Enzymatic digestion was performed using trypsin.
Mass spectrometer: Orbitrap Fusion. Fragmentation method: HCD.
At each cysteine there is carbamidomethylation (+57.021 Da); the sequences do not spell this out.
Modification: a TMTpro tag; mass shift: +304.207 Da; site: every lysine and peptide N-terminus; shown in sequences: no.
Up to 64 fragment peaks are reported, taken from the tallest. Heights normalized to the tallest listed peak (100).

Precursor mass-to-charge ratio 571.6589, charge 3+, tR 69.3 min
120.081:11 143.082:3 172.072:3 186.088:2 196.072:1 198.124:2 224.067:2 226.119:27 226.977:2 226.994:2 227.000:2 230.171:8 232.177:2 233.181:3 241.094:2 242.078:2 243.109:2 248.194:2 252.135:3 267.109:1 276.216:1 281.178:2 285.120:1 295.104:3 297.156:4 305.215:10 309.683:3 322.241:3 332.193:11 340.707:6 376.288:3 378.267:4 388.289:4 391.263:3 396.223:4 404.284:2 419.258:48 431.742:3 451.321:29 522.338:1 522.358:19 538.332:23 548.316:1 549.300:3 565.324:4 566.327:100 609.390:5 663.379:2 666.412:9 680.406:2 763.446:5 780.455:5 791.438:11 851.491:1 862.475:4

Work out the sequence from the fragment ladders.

Given a precursor m/z of 571.6589 and a charge of 3+, the neutral mass equals 1711.955 Da.

Reading from the C-terminal end, the y series starts at water plus a proton (19.018):
y1 451.321: +432.303 = K(+304.21)
y2 522.358: +71.037 = A
y3 609.390: +87.032 = S
y4 666.412: +57.022 = G
y5 780.455: +114.043 = N
y6 851.491: +71.036 = A
Remaining mass between the last y ion and MH+: 861.47 = an unread stretch

b ions read from the N-terminal end; the starting point is a proton (1.007):
b1 419.258: +418.251 = N with the terminal +304.21
b2 566.327: +147.069 = F
b3 663.379: +97.052 = P
b4 791.438: +128.059 = Q
b5 862.475: +71.037 = A

The assignment is NFPQAANGSAK, and calculation gives its mass as 1711.950 Da.

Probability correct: 99%
Labelled peaks: [(566.327, "b2"), (419.258, "b1"), (451.321, "y1"), (226.119, "int(PQ)"), (538.332, "a2"), (522.358, "y2"), (791.438, "b4"), (120.081, "imm(F)"), (305.215, "intact tag"), (666.412, "y4"), (609.390, "y3"), (763.446, "a4"), (780.455, "y5"), (297.156, "int(PQA)"), (862.475, "b5"), (565.324, "y9-H2O²⁺"), (391.263, "a1"), (172.072, "int(NG)"), (143.082, "int(AA)"), (549.300, "b2-NH3"), (198.124, "int(PQ-CO)"), (186.088, "int(AN)"), (663.379, "b3"), (243.109, "int(ANG)"), (548.316, "b2-H2O"), (851.491, "y6")]